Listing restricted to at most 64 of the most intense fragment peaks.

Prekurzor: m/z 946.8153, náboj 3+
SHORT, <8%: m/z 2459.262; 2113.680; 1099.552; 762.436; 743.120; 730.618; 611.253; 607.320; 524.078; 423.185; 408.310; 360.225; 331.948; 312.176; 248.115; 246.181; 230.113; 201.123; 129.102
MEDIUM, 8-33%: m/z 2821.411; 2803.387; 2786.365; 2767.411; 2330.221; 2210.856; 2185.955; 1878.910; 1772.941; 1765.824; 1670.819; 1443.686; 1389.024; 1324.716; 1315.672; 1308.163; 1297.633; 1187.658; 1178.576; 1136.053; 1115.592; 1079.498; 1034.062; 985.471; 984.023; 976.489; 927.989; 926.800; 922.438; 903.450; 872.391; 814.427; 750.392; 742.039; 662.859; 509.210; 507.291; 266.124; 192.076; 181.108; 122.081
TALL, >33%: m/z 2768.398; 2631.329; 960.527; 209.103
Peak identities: 246.181 -> y2 +VK, 360.225 -> y3 +N, 507.291 -> y4 +F, 750.392 -> y6 +GW, 960.527 -> y8 +PL, 1187.658 -> y10 +NI, 1324.716 -> y11 +H, 662.859 -> y11++, 984.023 -> y17++, 2330.221 -> y20 +TYV, 2459.262 -> y21 +E, 1315.672 -> y23++ +GN, 2767.411 -> y24 +H, 209.103 -> b2 +AH, 266.124 -> b3 +G, 509.210 -> b5 +NE, 872.391 -> b8 +TYV, 985.471 -> b9 +L, 1765.824 -> b16, 1878.910 -> b17 +I, 129.102 -> y1-H2O, 248.115 -> b3-H2O, 181.108 -> a2, 2768.398 -> y24 iso1
Peptide call: AHGNETYVLLNNTSHNIPLGWFNVK
How sure: very strong, 99%
Mods: none; Molecular formula: C129H192N36O37; Precursor error: -0.3 ppm; Bonds covered: 15 of 24; Residues the ladder does not order: T6-V8, L10-S14, P18-L19, G20-W21, V24-K25

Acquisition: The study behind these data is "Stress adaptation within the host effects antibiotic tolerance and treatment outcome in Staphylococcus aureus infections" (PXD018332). Sample source (organism): Staphylococcus aureus. Sample details: extract: insoluble protein fraction, trypsin digest. The peptides come from proteins digested with trypsin. The experiment used Q Exactive as its mass spectrometer.